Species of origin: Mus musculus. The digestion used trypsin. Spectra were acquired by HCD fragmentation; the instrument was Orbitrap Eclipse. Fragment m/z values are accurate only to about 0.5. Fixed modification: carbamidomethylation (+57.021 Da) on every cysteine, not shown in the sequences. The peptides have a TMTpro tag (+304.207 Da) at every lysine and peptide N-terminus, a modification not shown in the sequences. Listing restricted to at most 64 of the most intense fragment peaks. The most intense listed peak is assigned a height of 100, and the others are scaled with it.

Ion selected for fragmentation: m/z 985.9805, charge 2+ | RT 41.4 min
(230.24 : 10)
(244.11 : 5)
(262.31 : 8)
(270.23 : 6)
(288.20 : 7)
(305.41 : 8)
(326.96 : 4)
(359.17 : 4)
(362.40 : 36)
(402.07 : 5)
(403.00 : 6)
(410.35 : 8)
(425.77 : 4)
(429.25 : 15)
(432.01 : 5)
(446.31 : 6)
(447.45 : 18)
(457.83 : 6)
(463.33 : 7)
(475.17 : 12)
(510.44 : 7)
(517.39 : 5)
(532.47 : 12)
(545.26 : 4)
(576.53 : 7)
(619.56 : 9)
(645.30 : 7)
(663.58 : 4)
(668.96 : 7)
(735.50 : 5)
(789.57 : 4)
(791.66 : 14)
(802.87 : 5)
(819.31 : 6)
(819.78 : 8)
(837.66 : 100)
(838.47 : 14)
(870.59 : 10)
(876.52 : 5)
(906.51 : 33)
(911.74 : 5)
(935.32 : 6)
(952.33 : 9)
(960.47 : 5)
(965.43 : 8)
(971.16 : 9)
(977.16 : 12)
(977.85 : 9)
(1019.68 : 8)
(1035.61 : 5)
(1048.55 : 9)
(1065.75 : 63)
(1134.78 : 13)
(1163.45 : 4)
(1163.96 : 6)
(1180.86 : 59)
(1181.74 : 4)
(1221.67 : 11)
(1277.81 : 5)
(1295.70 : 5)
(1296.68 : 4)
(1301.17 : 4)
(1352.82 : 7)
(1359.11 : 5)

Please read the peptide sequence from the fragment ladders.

The precursor ion at m/z 985.9805 carries charge 2+, so its neutral mass is 1969.946 Da.

y series | from C-terminus | start H2O + H+ (19.018):
y2 262.31: +243.29 = a mass that would fit D + Q, or E + N, or G + W, or R + S
y4 463.33: +201.02 = a mass that would fit N + S
y5 576.53: +113.20 = L/I
y6 663.58: +87.05 = S
y8 837.66: +174.08 = maybe S + S
y9 952.33: +114.67 = D
y10 1065.75: +113.42 = L/I
y11 1180.86: +115.11 = D
y12 1295.70: +114.84 = D
y13 1352.82: +57.12 = G
Delta (MH+ - last y): 618.13 = a mass that would fit Q + W, after taking off the terminal +304.21

b series read N-terminus first; origin at a proton (1.007):
b1 362.40: +361.39 = G with the terminal +304.21
b3 532.47: +170.07 = a mass that would fit A + V, or G + L/I
b4 619.56: +87.09 = S
b6 791.66: +172.10 = a mass that would fit A + T, or D + G
b7 906.51: +114.85 = D
b8 1019.68: +113.17 = L/I
b9 1134.78: +115.10 = D
b10 1221.67: +86.89 = S

From b 1221.67, y 663.58 and the neutral mass: 86.71 = S

These singly charged ions give only part of the sequence: G(170.07 Da)SGDDLDSSSL(201.02 Da)(243.29 Da). L stands for leucine or isoleucine, which have the same mass.

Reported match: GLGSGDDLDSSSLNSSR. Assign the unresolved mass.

LG accounts for the 170.07 gap (calc. 170.106).
NS accounts for the 201.02 gap (calc. 201.075).
SR accounts for the 243.29 gap (calc. 243.133).
The whole peptide comes to 1969.951 Da, against 1969.946 measured.

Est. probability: 0.99
Matched peaks:
- y2, 262.31
- b1, 362.40
- y4-NH3, 446.31
- a2, 447.45
- y4, 463.33
- b3, 532.47
- y5, 576.53
- b4, 619.56
- y6, 663.58
- b6, 791.66
- y8, 837.66
- y8+i, 838.47
- b7, 906.51
- y9, 952.33
- prec-H2O^2, 977.16
- b8, 1019.68
- y10-NH3, 1048.55
- y10, 1065.75
- b9, 1134.78
- y11, 1180.86
- y11+i, 1181.74
- b10, 1221.67
- y12-H2O, 1277.81
- y12, 1295.70
- y12+i, 1296.68
- y13, 1352.82